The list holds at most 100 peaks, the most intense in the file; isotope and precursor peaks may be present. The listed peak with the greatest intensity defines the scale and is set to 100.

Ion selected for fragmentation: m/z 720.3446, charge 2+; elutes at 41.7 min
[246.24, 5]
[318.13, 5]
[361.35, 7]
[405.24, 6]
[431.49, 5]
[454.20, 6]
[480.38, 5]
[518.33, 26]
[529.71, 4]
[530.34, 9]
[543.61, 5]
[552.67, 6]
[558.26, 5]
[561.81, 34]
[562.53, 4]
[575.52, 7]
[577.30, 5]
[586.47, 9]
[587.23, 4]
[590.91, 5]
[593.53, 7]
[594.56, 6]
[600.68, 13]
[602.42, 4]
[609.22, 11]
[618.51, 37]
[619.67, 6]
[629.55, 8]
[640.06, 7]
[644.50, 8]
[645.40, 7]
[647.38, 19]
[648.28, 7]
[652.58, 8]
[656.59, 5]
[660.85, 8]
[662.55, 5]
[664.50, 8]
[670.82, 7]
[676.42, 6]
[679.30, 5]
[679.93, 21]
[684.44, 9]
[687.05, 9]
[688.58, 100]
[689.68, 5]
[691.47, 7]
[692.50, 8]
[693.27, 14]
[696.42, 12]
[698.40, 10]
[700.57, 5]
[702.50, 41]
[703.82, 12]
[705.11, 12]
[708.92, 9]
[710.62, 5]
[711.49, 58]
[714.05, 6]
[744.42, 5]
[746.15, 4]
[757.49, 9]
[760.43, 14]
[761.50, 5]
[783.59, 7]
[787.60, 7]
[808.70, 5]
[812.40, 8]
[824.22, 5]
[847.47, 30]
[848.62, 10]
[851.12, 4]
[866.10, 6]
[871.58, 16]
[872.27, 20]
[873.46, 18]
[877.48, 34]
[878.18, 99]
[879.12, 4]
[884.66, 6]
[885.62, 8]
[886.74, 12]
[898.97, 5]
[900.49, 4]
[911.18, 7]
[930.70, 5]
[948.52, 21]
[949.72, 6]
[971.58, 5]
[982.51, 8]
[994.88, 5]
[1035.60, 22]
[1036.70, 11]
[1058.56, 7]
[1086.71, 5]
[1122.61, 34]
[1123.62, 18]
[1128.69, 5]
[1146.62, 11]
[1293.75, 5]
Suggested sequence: GFISSTSLESHM[+15.9949]K
Estimated probability: 99%
PTMs: oxidation on M12
Molecular formula: C61H98N16O22S
Theoretical neutral mass: 1438.6762 Da
Error: -1.1 ppm
Explained intensity: 31%
Bond coverage: 10 of 12
Organism: Homo sapiens
Observed mass: 1438.675 Da
Residues the ladder does not order: G1-F2, S10-H11
What each peak is:
405.24 → b4
518.33 → y4
561.81 → y10^2+
618.51 → y11^2+
647.38 → y5
648.28 → y5 isotope
711.49 → precursor-H2O^2+
760.43 → y6
761.50 → y6 isotope
847.47 → y7
848.62 → y7 isotope
948.52 → y8
1035.60 → y9
1036.70 → y9 isotope
1122.61 → y10
1123.62 → y10 isotope
1128.69 → b11-H2O
1146.62 → b11
1293.75 → b12

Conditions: Origin (species): Homo sapiens. Protein cleavage by trypsin. Peptides were fragmented with CID and the spectra were recorded on LTQ Orbitrap Velos. Fragments were measured at unit resolution, so match them within 0.5 m/z.